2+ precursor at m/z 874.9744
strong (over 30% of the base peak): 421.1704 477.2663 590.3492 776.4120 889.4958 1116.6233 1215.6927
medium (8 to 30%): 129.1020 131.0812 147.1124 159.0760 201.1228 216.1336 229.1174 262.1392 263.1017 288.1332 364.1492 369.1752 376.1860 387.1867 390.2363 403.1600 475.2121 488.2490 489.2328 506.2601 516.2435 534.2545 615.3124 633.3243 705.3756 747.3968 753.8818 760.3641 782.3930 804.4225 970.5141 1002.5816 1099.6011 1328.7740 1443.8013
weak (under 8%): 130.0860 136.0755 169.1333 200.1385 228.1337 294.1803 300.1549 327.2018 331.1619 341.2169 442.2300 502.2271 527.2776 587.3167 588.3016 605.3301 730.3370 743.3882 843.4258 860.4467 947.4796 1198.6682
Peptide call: GTFDLVNILADLSKDK
Assignment confidence: 99%
Elemental formula: C78H129N19O26
Calculated monoisotopic mass: 1747.9356 Da
Precursor mass error: -0.8 ppm
Protein match: Phosphoglycerate kinase (PGK1, Q9M7P7)
Location: 374-389
Stretches of unproven order: G1-T2
Annotated peaks: 129.1020 (y1-H2O), 130.0860 (y1-NH3), 131.0812 (a2), 147.1124 (y1), 159.0760 (b2), 200.1385 (internal NI-CO), 201.1228 (internal LS), 216.1336 (internal SK), 228.1337 (internal NI), 229.1174 (internal DL), 262.1392 (y2), 263.1017 (internal FD), 288.1332 (b3-H2O), 300.1549 (internal LAD), 327.2018 (internal LVN), 331.1619 (internal SKD), 341.2169 (internal NIL), 364.1492 (internal TFD), 376.1860 (internal FDL), 387.1867 (internal ADLS), 390.2363 (y3), 403.1600 (b4-H2O), 421.1704 (b4), 442.2300 (internal DLVN), 477.2663 (y4), 506.2601 (a5), 516.2435 (b5-H2O), 534.2545 (b5), 590.3492 (y5), 605.3301 (a6), 615.3124 (b6-H2O), 633.3243 (b6), 705.3756 (y6), 730.3370 (b7-NH3), 776.4120 (y7), 843.4258 (b8-NH3), 860.4467 (b8), 889.4958 (y8), 1002.5816 (y9), 1099.6011 (y10-NH3), 1116.6233 (y10), 1198.6682 (y11-NH3), 1215.6927 (y11), 1328.7740 (y12), 1443.8013 (y13)

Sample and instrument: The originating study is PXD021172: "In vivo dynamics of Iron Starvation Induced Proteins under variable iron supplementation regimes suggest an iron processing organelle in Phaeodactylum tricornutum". The sample was sourced from Phaeodactylum tricornutum. Conditions of this sample: material: cells. Protein digestion was performed with trypsin. Which instrument? Q Exactive Plus.